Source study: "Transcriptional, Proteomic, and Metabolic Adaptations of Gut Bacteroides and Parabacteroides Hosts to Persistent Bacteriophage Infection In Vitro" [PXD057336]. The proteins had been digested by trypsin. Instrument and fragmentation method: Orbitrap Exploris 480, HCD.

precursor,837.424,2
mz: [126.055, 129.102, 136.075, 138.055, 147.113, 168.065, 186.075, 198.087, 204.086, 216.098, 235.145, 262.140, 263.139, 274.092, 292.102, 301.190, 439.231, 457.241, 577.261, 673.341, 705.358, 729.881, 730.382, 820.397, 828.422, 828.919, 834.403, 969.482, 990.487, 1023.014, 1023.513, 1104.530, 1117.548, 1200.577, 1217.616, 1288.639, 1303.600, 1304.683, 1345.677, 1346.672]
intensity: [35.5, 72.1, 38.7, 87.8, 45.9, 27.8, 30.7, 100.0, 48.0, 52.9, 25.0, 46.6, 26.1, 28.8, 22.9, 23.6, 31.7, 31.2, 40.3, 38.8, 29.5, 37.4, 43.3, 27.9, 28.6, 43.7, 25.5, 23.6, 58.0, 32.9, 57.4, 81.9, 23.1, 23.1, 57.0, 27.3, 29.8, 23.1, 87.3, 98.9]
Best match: GSALGALNGVEKWEDK 99%
PTMs: none | Calculated mass: 1672.8420 Da | Cleavages seen: 11 of 15 | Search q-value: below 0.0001 | Neutral mass: 1672.833 Da | Stretches of unproven order: G1-A3, G9-V10, W13-E14
Explained peaks:
| m/z | ion |
|---|---|
| 129.102 | y1-H2O |
| 147.113 | y1 |
| 198.087 | b3-H2O |
| 216.098 | b3 |
| 262.140 | y2 |
| 439.231 | b6-H2O |
| 457.241 | b6 |
| 577.261 | y4 |
| 673.341 | y12²⁺ |
| 705.358 | y5 |
| 729.881 | y13²⁺ |
| 730.382 | y13²⁺ isotope |
| 828.422 | prec-H2O²⁺ |
| 828.919 | prec-NH3²⁺ |
| 834.403 | y6 |
| 990.487 | y8 |
| 1104.530 | y9 |
| 1200.577 | y10-NH3 |
| 1217.616 | y10 |
| 1288.639 | y11 |
| 1345.677 | y12 |
| 1346.672 | y12 isotope |